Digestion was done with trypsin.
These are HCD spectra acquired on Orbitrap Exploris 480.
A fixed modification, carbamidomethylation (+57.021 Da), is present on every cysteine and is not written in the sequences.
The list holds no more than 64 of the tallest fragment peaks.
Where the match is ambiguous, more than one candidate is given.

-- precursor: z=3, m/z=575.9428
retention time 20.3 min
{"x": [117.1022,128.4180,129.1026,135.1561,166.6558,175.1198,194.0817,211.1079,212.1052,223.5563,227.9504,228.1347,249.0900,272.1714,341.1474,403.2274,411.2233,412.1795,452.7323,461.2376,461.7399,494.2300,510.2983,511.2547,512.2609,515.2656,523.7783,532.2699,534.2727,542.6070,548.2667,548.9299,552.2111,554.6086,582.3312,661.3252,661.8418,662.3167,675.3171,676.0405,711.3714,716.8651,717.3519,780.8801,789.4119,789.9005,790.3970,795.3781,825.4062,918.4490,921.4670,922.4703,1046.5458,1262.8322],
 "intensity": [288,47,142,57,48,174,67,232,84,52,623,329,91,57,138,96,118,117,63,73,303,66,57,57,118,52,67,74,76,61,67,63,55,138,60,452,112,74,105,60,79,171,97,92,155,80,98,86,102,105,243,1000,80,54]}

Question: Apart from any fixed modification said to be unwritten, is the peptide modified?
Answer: Yes, specifically oxidation on M1.

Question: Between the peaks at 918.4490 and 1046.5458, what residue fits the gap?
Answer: gap=128.0968; residue=lysine (K); residue mass=128.0950

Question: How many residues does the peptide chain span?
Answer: The peptide is 13 residues long.

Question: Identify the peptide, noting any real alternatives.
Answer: M(ox)EQFQKEKEELDR
Match probability: 0.99

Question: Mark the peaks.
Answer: 661.33: y_5 | 175.12: y_1 | 716.87: y_11-NH3^2 | 789.41: y_6 | 341.15: b_3-CH4SO | 554.61: parent-CH4SO^3 | 918.45: y_7 | 790.40: y_12^2 isotope | 403.23: y_3 | 780.88: y_12-H2O^2 | 249.09: a_2 | 1046.55: y_8 | 789.90: y_12^2 | 532.27: y_4 | 523.78: y_8^2 | 552.21: b_4 | 515.27: y_8-NH3^2

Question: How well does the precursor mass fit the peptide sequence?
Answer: Taking 575.9419 as the calculated m/z, the error equals +1.5 ppm.

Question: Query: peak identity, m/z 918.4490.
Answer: The peak at m/z 918.4490 comes from y_7, that is, the last 7 residues (EKEELDR), charge 1+.